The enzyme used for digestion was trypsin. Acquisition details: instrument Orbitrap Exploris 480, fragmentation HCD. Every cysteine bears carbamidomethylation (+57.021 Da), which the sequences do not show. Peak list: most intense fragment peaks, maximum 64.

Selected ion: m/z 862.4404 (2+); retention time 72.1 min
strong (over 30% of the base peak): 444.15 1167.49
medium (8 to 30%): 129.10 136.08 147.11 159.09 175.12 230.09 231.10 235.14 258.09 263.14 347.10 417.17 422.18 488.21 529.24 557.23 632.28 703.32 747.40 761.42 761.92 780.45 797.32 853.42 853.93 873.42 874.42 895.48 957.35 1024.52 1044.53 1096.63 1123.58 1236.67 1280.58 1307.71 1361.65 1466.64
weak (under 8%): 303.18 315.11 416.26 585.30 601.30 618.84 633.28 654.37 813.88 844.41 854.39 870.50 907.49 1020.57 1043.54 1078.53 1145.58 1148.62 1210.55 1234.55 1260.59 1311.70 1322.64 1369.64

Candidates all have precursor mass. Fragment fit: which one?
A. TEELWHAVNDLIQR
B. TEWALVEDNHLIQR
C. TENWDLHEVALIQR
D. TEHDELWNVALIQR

B, sequence TEWALVEDNHLIQR.

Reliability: 99%
Marked peaks: 175.12 is y1; 303.18 is y2; 416.26 is y3; 780.45 is y6; 895.48 is y7; 1024.52 is y8; 1123.58 is y9; 1236.67 is y10; 618.84 is y10^2; 1307.71 is y11; 747.40 is y12^2; 231.10 is b2; 417.17 is b3; 488.21 is b4; 601.30 is b5; 853.93 is parent-17^2; 159.09 is immonium W